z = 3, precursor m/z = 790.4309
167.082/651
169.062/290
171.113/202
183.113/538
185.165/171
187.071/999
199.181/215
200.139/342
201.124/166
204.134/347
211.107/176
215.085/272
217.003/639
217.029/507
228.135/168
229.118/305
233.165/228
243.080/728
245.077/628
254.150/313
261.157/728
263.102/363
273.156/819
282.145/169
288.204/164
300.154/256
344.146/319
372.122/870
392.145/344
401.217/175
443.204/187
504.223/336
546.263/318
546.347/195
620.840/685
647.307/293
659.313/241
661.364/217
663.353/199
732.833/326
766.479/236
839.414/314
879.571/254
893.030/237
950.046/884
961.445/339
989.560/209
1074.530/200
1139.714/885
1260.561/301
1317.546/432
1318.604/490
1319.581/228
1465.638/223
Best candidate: [Gln->pyro-Glu]-QMEVDGIFDVLPKKEVALLNK
How sure: 90%
Other possibilities: nothing close
Chemical formula: C108H177N25O32S | Calculated mass: 2368.2712 Da | Precursor error: -0.1 ppm | Explained intensity: 25% | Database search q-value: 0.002 | Taxon: Streptococcus mutans | Residues whose order the peaks leave open: Q1-M2, D5-L11, P12-L19, N20-K21
Ion assignments:
1139.714 y10
950.046 y17 2+
372.122 b3
243.080 b2
261.157 y2
344.146 int(EVD)
215.085 a2
300.154 int(EVA)
282.145 int(EVA-H2O)

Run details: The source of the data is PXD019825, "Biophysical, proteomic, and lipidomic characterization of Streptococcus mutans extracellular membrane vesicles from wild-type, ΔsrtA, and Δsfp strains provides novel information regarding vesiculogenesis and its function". Sample species: Streptococcus mutans serotype C. Experimental condition: material: cytoplasmic membrane; medium: Terleckyj defined medium; genotype: srtA deletion. The peptides result from digestion with trypsin. Spectrometer: Q Exactive HF.